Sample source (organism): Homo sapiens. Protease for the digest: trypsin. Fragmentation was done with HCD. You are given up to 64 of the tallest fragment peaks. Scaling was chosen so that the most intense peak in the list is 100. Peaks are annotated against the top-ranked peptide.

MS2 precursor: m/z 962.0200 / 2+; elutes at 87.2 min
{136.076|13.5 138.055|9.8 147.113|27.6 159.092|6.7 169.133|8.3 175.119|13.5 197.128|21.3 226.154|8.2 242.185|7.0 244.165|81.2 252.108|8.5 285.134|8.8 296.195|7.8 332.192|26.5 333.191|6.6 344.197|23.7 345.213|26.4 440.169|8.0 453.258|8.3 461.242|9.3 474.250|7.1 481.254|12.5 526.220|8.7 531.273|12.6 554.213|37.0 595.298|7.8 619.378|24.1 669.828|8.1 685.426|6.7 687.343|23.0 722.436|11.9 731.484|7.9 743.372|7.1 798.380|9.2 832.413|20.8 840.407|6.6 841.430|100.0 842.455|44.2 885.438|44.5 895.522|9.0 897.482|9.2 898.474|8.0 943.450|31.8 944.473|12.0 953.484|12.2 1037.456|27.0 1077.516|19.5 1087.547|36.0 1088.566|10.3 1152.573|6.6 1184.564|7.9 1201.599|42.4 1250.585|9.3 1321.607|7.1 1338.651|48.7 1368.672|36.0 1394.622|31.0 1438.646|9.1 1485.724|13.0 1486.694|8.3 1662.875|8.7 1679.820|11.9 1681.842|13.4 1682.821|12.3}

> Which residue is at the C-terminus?
Lysine (K)

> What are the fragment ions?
{"y1 +K": 147.113, "y2 +P": 244.165, "y3 +T": 345.213, "y4 +E": 474.250, "y5 +G": 531.273, "y8 +PTL": 842.455, "y11 +GST": 1087.547, "y12 +N": 1201.599, "y13 +H": 1338.651, "y13++": 669.828, "y14 +F": 1485.724, "y14++": 743.372, "y16 +PV": 1681.842, "y16++": 841.430, "b2 +KI": 242.185, "b6": 722.436, "y2-H2O": 226.154, "y12-NH3": 1184.564, "y13-NH3": 1321.607, "y16-H2O++": 832.413, "b16-NH3": 1662.875, "p-NH3++": 953.484, "internal-PV-CO": 169.133, "internal-PV": 197.128, "internal-HN": 252.108, "internal-FH": 285.134, "internal-PVF": 344.197, "internal-PVFH": 481.254, "internal-PVFHN": 595.298}

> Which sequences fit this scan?
KIPVFHNGSTPTLGETPK, near certain, 99%

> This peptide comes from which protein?
Sodium bicarbonate cotransporter 3 (SLC4A7, Q9Y6M7), residues 548 to 565.

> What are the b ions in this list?
b2 and b6.

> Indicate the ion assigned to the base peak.
m/z 841.430 represents y16++, namely the last 16 residues (PVFHNGSTPTLGETPK), charge 2+.

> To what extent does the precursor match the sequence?
The mass error is -0.4 ppm, as the calculated m/z is 962.0204.